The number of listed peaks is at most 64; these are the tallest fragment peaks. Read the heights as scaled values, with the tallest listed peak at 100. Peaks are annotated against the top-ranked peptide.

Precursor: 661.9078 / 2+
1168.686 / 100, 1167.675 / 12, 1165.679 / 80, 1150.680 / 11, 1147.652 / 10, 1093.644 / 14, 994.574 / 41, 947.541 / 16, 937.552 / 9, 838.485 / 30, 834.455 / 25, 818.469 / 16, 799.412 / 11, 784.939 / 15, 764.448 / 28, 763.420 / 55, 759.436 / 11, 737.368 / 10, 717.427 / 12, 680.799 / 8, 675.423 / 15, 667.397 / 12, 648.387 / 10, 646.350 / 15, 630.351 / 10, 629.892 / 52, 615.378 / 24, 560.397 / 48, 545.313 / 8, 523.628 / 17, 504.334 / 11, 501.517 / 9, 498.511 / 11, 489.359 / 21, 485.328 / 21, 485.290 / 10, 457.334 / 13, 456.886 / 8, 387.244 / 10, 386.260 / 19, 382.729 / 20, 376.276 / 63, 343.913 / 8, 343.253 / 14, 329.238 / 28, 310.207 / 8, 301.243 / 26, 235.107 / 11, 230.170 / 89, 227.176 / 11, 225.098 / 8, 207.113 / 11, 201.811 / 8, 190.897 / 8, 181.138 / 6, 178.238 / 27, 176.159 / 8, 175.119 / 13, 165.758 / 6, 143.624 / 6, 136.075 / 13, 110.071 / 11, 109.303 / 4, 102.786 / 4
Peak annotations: 136.075 -> imm Y; 230.170 -> intact tag; 301.243 -> a1; 329.238 -> b1; 376.276 -> y1; 386.260 -> b2; 457.334 -> a3; 485.328 -> b3; 489.359 -> y2; 560.397 -> y3; 648.387 -> b4; 675.423 -> y4; 763.420 -> b5; 834.455 -> b6; 838.485 -> y5; 937.552 -> y6; 947.541 -> b7; 994.574 -> y7
Ranking:
1. (+229.16)-VGVYDALK(+229.16), 99%
PTMs: a TMT 6/10/11-plex tag on the N-terminus and a TMT 6/10/11-plex tag on K8 | Elemental formula: C56[13C]8H105N11[15N]2O16 | Intensity explained: 43% | Cleavages seen: 7 of 7 | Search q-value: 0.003 | Protein match: Malate dehydrogenase, cytoplasmic (MDH1, Q7YRU4) | Organism: Felis catus | Measured neutral mass: 1321.801 Da

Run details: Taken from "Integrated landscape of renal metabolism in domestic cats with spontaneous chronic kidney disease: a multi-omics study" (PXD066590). Species: Felis catus. The sample: material: kidney medulla. enzyme=trypsin. MS used: Orbitrap Fusion Lumos.